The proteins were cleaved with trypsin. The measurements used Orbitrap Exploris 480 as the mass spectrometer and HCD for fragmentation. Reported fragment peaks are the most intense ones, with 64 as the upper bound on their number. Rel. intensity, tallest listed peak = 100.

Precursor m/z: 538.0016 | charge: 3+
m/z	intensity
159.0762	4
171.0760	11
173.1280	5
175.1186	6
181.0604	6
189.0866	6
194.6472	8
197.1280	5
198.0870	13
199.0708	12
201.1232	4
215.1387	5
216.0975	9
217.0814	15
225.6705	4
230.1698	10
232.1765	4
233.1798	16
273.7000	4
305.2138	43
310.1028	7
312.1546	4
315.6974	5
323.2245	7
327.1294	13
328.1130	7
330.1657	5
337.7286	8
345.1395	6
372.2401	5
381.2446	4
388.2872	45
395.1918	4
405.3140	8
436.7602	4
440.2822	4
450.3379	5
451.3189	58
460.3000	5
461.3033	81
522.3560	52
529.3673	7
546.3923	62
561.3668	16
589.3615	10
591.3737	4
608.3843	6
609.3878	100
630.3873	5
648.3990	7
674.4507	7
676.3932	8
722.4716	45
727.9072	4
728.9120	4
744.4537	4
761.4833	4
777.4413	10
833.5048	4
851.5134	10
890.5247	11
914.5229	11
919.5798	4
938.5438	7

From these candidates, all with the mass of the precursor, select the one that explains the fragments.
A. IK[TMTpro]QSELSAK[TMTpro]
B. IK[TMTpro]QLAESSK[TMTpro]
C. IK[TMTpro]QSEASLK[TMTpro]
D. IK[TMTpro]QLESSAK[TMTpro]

Option A: IK[TMTpro]QSELSAK[TMTpro]. Matched b and y ion counts: 13 for A, 6 for B, 11 for C and 8 for D.

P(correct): 99%
Ions assigned:
y3	609.39
b2	546.39
y1	451.32
y2	522.36
y4	722.47
tag ion	305.21
internal-K[TMTpro]Q	561.37
internal-SE	217.08
internal-QSE-H2O	327.13
internal-QS-H2O	198.09
internal-SE-H2O	199.07
b5	890.52
y5	851.51
internal-K[TMTpro]QSE	777.44
internal-QS	216.10
b3²⁺	337.73
b3	674.45
y6	938.54
internal-K[TMTpro]QS	648.40
b2-NH3	529.37
internal-QSE	345.14
internal-SE-CO	189.09
internal-SEL	330.17
b4-H2O²⁺	372.24
internal-K[TMTpro]QS-H2O	630.39
internal-LS-CO	173.13
b4²⁺	381.24
y5-H2O	833.50
y3-H2O	591.37
b4	761.48
b5-H2O²⁺	436.76
b4-NH3	744.45
internal-SA	159.08
internal-LS	201.12
internal-SEL-H2O	312.15
b2²⁺	273.70